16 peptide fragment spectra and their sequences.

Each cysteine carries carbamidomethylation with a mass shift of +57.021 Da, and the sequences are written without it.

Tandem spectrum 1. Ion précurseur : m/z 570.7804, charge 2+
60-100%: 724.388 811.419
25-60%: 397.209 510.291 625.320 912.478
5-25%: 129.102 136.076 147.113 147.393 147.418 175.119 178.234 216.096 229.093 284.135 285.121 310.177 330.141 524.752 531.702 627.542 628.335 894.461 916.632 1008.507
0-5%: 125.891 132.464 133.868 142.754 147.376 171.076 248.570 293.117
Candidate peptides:
1. GGNTSVDISYK: high
What each peak is: 811.419 is y7; 724.388 is y6; 625.320 is y5; 397.209 is y3; 510.291 is y4; 229.093 is b3; 330.141 is b4; 147.113 is y1; 1008.507 is y9-H2O; 310.177 is y2; 894.461 is y8-H2O; 129.102 is y1-H2O; 216.096 is NT internal; 136.076 is Y immonium

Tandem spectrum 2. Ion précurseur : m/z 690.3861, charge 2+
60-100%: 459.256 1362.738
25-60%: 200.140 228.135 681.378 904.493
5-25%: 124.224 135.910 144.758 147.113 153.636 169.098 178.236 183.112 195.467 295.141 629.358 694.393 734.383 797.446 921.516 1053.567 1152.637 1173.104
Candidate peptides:
1. QVVTSHVAVPSQK: fairly high
What each peak is: 459.256 is y4; 904.493 is b9-NH3; 228.135 is b2; 681.378 is precursor-H2O²⁺; 200.140 is a2; 1053.567 is y10; 629.358 is y6; 1152.637 is y11; 921.516 is b9; 734.383 is b7-NH3; 147.113 is y1

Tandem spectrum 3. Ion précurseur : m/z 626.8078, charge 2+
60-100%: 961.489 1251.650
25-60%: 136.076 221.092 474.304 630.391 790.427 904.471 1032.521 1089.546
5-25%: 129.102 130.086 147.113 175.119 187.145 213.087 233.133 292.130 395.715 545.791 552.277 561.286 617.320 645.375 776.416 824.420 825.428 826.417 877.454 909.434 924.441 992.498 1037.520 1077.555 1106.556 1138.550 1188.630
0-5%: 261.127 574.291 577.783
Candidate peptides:
1. YGAGNCGVSIVR: high
What each peak is: 961.489 is y9; 630.391 is y6; 790.427 is y7; 474.304 is y4; 221.092 is b2; 136.076 is Y immonium; 1089.546 is y11; 904.471 is y8; 1032.521 is y10; 175.119 is y1; 292.130 is b3; 395.715 is y7²⁺

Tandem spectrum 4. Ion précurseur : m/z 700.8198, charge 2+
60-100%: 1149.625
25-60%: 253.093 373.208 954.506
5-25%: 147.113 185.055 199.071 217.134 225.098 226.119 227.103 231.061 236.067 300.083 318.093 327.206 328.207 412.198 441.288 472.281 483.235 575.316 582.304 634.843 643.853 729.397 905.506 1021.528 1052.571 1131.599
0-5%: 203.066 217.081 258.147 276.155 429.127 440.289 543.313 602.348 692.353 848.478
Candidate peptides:
1. DDSEPQWAVPEK: high
What each peak is: 954.506 is y8; 373.208 is y3; 483.235 is PQWA internal; 582.304 is PQWAV internal; 300.083 is b3-H2O; 231.061 is b2; 729.397 is y6; 412.198 is PQW internal; 472.281 is y4; 147.113 is y1; 318.093 is b3; 276.155 is y2; 203.066 is a2; 543.313 is y5; 429.127 is b4-H2O; 258.147 is y2-H2O

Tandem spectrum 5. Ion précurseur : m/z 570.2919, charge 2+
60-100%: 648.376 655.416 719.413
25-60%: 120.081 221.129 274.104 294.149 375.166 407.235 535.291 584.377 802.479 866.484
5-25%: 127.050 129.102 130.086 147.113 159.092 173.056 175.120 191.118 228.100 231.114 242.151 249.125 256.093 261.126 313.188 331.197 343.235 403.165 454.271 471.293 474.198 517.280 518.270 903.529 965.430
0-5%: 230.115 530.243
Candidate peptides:
1. GDTFALQLM[Oxidation]K: high
What each peak is: 719.413 is y6; 648.376 is y5; 655.416 is y6-CH4SO; 866.484 is y7; 221.129 is TF-CO internal; 584.377 is y5-CH4SO; 274.104 is b3; 294.149 is y2; 407.235 is y3; 120.081 is F immonium; 802.479 is y7-CH4SO; 535.291 is y4; 256.093 is b3-H2O; 147.113 is y1; 129.102 is y1-H2O; 173.056 is b2; 343.235 is y3-CH4SO; 313.188 is ALQ internal; 249.125 is TF internal; 518.270 is y4-NH3; 471.293 is y4-CH4SO; 403.165 is b4-H2O; 130.086 is y1-NH3; 517.280 is y4-H2O; 474.198 is b5-H2O; 231.114 is TF-H2O internal; 242.151 is LQ internal; 261.126 is LM[Oxidation] internal; 903.529 is y8-CH4SO

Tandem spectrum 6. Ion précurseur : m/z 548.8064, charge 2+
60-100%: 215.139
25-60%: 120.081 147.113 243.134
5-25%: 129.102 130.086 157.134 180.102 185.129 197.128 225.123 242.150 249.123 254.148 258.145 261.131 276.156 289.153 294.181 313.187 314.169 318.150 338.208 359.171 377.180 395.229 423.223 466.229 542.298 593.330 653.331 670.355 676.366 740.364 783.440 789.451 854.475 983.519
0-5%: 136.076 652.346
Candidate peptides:
1. LEAIQFTFK: high
What each peak is: 215.139 is a2; 243.134 is b2; 147.113 is y1; 120.081 is F immonium; 129.102 is y1-H2O; 854.475 is y7; 395.229 is y3; 542.298 is y4; 130.086 is y1-NH3; 294.181 is y2; 313.187 is AIQ internal; 653.331 is y5-NH3; 314.169 is b3; 157.134 is AI-CO internal; 670.355 is y5; 783.440 is y6; 983.519 is y8; 185.129 is AI internal; 242.150 is IQ internal; 377.180 is QFT internal; 225.123 is b2-H2O; 359.171 is QFT-H2O internal; 249.123 is FT internal; 652.346 is y5-H2O

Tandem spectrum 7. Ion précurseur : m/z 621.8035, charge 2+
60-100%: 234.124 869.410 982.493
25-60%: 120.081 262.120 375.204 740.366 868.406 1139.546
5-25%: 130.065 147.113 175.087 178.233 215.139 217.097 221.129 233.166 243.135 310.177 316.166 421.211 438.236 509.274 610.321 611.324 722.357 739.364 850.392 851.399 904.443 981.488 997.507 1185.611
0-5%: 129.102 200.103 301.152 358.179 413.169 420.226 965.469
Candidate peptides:
1. NFLEETAQYK: high
What each peak is: 234.124 is a2; 262.120 is b2; 120.081 is F immonium; 868.406 is y7; 375.204 is b3; 310.177 is y2; 981.488 is y8; 509.274 is y4; 438.236 is y3; 421.211 is y3-NH3; 739.364 is y6; 610.321 is y5; 147.113 is y1; 850.392 is y7-H2O; 243.135 is LE internal; 215.139 is LE-CO internal; 420.226 is y3-H2O; 358.179 is b3-NH3; 301.152 is TAQ internal; 200.103 is AQ internal; 129.102 is y1-H2O

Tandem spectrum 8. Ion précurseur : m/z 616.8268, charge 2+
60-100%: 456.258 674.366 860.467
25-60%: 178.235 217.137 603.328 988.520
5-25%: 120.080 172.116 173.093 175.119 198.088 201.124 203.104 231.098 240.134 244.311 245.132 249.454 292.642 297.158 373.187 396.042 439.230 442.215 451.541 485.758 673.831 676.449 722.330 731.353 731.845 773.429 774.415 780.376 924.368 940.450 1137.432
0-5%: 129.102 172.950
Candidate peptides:
1. MIQSVAFPPSR: high
What each peak is: 674.366 is y6; 860.467 is y8; 456.258 is y4; 988.520 is y9; 217.137 is a2; 603.328 is y5; 773.429 is y7; 245.132 is b2; 485.758 is y9-H2O²⁺; 442.215 is b4-H2O; 439.230 is y4-NH3; 175.119 is y1; 373.187 is b3; 120.080 is F immonium

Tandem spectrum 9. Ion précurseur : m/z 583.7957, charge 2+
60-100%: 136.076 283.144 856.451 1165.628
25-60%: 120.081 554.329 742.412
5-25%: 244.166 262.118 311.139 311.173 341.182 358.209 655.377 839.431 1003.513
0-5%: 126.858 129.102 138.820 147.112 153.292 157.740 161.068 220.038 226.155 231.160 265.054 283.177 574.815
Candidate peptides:
1. YFNSTPVNPK: high
What each peak is: 283.144 is a2; 856.451 is y8; 136.076 is Y immonium; 554.329 is y5; 120.081 is F immonium; 742.412 is y7; 311.139 is b2; 244.166 is y2; 358.209 is y3; 655.377 is y6; 839.431 is y8-NH3; 311.173 is PVN internal; 341.182 is y3-NH3; 262.118 is FN internal; 1003.513 is y9; 226.155 is y2-H2O; 147.112 is y1; 129.102 is y1-H2O

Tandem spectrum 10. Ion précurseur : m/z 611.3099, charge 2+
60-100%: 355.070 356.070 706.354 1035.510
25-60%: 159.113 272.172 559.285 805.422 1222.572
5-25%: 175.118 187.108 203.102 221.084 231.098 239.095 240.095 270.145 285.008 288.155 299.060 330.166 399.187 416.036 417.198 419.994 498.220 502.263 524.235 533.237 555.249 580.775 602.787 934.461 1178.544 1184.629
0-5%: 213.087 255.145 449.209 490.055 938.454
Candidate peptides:
1. SVTEVFGTEPR: high
What each peak is: 706.354 is y6; 1035.510 is y9; 805.422 is y7; 559.285 is y5; 159.113 is a2; 272.172 is y2; 934.461 is y8; 231.098 is TE internal; 187.108 is b2; 399.187 is b4-H2O; 330.166 is VTE internal; 417.198 is b4; 270.145 is b3-H2O; 288.155 is b3; 203.102 is TE-CO internal; 502.263 is y4; 175.118 is y1; 255.145 is y2-NH3; 213.087 is TE-H2O internal

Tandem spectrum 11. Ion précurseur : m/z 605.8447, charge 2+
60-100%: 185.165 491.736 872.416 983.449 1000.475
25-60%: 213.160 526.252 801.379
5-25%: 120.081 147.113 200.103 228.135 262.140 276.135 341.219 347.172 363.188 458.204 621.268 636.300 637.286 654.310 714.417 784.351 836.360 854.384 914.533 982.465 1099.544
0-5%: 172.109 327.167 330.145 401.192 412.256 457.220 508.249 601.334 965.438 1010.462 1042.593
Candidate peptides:
1. APQSIIIEPSR: fairly high
What each peak is: 914.533 is y8; 714.417 is y6; 1042.593 is y9; 601.334 is y5

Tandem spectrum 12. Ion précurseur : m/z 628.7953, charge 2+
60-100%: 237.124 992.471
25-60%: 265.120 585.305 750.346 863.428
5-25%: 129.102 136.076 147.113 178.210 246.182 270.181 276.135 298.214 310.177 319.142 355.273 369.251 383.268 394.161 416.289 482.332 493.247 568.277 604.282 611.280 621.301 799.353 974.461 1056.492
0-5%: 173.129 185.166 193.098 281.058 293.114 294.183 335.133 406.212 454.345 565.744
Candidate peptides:
1. TYELEQSCVK: high
What each peak is: 237.124 is a2; 992.471 is y8; 863.428 is y7; 750.346 is y6; 265.120 is b2; 246.182 is y2; 974.461 is y8-H2O; 621.301 is y5; 394.161 is b3; 136.076 is Y immonium; 147.113 is y1; 129.102 is y1-H2O; 493.247 is y4; 604.282 is y5-NH3; 406.212 is y3; 293.114 is YE internal

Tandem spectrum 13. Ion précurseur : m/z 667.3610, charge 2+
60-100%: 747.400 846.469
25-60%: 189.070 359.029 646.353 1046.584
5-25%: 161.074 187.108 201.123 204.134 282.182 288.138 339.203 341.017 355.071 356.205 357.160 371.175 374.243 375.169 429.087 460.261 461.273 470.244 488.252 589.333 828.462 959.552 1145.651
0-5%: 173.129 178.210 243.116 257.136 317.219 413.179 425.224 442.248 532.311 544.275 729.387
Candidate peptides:
1. GMVSLVTGGASGLGK: high
What each peak is: 747.400 is y9; 846.469 is y10; 1046.584 is y12; 646.353 is y8; 189.070 is b2; 959.552 is y11; 461.273 is y5; 161.074 is a2; 470.244 is b5-H2O; 204.134 is y2; 357.160 is b4-H2O; 589.333 is y7; 288.138 is b3; 375.169 is b4; 374.243 is y4; 488.252 is b5; 1145.651 is y13; 201.123 is SL internal; 187.108 is y2-NH3; 460.261 is a5; 828.462 is y10-H2O; 532.311 is y6; 729.387 is y9-H2O; 173.129 is SL-CO internal; 317.219 is y3

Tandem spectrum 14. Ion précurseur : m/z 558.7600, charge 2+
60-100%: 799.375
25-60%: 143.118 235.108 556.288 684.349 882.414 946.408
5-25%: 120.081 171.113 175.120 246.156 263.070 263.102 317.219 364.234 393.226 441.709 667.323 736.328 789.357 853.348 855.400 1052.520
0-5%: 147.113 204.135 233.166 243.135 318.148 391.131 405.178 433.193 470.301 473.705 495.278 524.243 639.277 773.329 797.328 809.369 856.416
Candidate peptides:
1. GLM[Oxidation]DQYFAR: high
What each peak is: 799.375 is y6; 556.288 is y4; 882.414 is y7-CH4SO; 684.349 is y5; 143.118 is a2; 946.408 is y7; 853.348 is b7-H2O; 393.226 is y3; 171.113 is b2; 175.120 is y1; 441.709 is y7-CH4SO²⁺; 120.081 is F immonium; 667.323 is y5-NH3; 246.156 is y2; 263.070 is M[Oxidation]D internal; 318.148 is b3; 391.131 is M[Oxidation]DQ internal; 473.705 is y7²⁺

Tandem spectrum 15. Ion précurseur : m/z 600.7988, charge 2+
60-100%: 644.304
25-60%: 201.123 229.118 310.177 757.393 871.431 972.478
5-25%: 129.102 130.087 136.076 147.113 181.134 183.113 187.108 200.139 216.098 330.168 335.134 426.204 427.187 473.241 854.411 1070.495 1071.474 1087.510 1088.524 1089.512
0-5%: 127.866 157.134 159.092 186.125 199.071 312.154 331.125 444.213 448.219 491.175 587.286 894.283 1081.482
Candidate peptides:
1. LDTNLGNYYK: high
What each peak is: 644.304 is y5; 972.478 is y8; 757.393 is y6; 229.118 is b2; 871.431 is y7; 201.123 is a2; 310.177 is y2; 1087.510 is y9; 473.241 is y3; 147.113 is y1; 136.076 is Y immonium; 216.098 is TN internal; 129.102 is y1-H2O; 1070.495 is y9-NH3; 854.411 is y7-NH3; 335.134 is GNY internal; 130.087 is y1-NH3; 426.204 is b4-H2O; 427.187 is b4-NH3; 330.168 is b3; 331.125 is DTN internal; 444.213 is b4; 312.154 is b3-H2O; 587.286 is y4; 448.219 is LGNY internal

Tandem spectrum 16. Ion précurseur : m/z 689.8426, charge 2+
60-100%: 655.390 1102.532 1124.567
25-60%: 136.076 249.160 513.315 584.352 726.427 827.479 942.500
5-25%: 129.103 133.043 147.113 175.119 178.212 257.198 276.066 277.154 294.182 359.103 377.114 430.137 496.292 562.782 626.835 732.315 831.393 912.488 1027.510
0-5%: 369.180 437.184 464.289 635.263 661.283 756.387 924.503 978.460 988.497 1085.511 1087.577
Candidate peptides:
1. YLCDTAAAPLQR: high
What each peak is: 1102.532 is y10; 655.390 is y6; 942.500 is y9; 827.479 is y8; 726.427 is y7; 249.160 is a2; 513.315 is y4; 584.352 is y5; 136.076 is Y immonium; 133.043 is C(cam) immonium; 276.066 is CD internal; 277.154 is b2; 496.292 is y4-NH3; 377.114 is CDT internal; 175.119 is y1; 359.103 is CDT-H2O internal; 437.184 is b3; 1085.511 is y10-NH3

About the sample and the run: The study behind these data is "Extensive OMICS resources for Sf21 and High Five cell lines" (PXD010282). Species listed for the study: Spodoptera frugiperda and Trichoplusia ni. Peptides were produced with trypsin as the protease. Charge deconvolution was applied to those fragments whose charge was readable.